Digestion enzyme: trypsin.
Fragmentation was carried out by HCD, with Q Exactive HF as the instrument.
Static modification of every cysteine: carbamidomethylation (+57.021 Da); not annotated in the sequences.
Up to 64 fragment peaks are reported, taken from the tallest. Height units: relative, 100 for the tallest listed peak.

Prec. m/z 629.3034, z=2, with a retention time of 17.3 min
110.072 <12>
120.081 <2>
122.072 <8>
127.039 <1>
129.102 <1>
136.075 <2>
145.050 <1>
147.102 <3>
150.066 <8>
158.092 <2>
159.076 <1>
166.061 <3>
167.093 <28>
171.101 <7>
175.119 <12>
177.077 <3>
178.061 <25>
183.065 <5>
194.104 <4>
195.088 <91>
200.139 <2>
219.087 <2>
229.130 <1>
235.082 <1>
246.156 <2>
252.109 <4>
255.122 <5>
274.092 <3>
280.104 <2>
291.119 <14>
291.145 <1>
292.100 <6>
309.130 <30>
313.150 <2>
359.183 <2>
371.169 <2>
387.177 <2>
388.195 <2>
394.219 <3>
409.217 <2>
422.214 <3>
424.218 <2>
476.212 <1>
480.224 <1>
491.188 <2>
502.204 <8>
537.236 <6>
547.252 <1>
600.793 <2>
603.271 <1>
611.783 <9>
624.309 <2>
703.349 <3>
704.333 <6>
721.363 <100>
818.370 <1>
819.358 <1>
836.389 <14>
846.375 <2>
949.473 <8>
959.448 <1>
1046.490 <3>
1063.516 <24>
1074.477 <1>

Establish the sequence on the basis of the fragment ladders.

The neutral mass of the precursor (m/z 629.3034, 2+) is 1256.592 Da.

y ladder as read from the C-terminus, with water plus a proton (19.018) as the base:
y1 175.119: +156.101 = R
y2 246.156: +71.037 = A
y3 409.217: +163.061 = Y
y5 624.309: +215.092 = tentatively N + T, or Q + S, order unknown
y6 721.363: +97.054 = P
y7 836.389: +115.026 = D
y8 949.473: +113.084 = L/I
y9 1063.516: +114.043 = N
Delta (MH+ - last y): 194.08 = tentatively G + H, order unknown

Here is the b series, read from the N-terminus and starting from a proton (1.007):
b2 195.088: +194.081 = tentatively G + H, order unknown
b3 309.130: +114.042 = N
b4 422.214: +113.084 = L/I
b5 537.236: +115.022 = D

That gives [194.081 Da]NLDP[215.092 Da]YAR; these steps do not settle the rest. Each L may be isoleucine.

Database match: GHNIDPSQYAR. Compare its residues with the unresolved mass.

194.081 Da is GH, whose residues add up to 194.080.
215.092 Da is SQ, whose residues add up to 215.091.
The peptide's calculated mass is 1256.590 Da.

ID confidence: 99%
Fragment assignments: immonium H = 110.072, immonium Y = 136.075, y1-NH3 = 158.092, a2 = 167.093, y1 = 175.119, b2-H2O = 177.077, b2 = 195.088, y2-NH3 = 229.130, y2 = 246.156, int(HN) = 252.109, b3-H2O = 291.119, b3-NH3 = 292.100, b3 = 309.130, int(PSQ) = 313.150, a4 = 394.219, y3 = 409.217, b4 = 422.214, int(PSQY) = 476.212, b5 = 537.236, int(PSQYA) = 547.252, y10²⁺ = 600.793, y5 = 624.309, y6-H2O = 703.349, y6-NH3 = 704.333, y6 = 721.363, y7-NH3 = 819.358, y7 = 836.389, y8 = 949.473, y9-NH3 = 1046.490, y9 = 1063.516